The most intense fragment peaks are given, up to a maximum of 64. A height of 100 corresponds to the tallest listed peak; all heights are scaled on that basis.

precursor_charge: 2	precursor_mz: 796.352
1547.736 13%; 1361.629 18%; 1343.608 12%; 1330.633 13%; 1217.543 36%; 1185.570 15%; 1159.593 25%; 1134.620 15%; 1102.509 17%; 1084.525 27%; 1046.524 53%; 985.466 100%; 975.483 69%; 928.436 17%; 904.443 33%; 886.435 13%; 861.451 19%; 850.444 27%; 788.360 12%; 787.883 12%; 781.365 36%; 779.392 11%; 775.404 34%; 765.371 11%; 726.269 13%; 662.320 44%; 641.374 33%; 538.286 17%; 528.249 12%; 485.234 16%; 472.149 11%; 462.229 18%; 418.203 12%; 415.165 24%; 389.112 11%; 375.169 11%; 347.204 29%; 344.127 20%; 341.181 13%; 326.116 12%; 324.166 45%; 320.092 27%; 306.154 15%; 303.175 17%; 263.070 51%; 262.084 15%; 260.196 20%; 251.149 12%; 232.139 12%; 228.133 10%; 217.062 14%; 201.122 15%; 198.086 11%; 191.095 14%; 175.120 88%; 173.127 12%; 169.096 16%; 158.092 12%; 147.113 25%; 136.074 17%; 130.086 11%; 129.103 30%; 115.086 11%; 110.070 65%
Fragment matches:
mz,ion
147.113,y1 +K
260.196,y2 +I
538.286,y4 +YD
781.365,y7 +GGE
928.436,y8 +F
985.466,y9 +G
1084.525,y10 +V
1185.570,y11 +T
263.070,b2 +M(ox)D
320.092,b3 +G
129.103,y1-H2O
130.086,y1-NH3
389.112,b4-H2O
136.074,immonium Y
Interpretation: M(ox)DGSTVGFGGEYDIK
Confidence: very high
Modifications: oxidation on M1; Matched intensity: 27%; Protein match: L,D-transpeptidase LppS (lppS6, A0ABY3Z6Q7); Protein positions: 309-323; Taxon: Streptomyces rimosus; Order not shown by the fragments: M1-D2, G9-E11, Y12-D13

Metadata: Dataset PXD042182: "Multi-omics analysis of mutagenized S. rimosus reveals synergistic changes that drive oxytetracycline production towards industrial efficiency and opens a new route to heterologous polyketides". Sample organism: Streptomyces rimosus subsp. rimosus. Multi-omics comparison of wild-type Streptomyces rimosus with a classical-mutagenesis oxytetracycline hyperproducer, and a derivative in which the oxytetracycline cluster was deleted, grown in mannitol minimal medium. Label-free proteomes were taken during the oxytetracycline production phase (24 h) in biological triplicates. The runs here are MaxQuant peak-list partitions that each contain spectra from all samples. The proteins underwent trypsin digestion. Acquisition instrument: Q Exactive HF. The software merged each recognised isotope cluster into one peak at charge 1.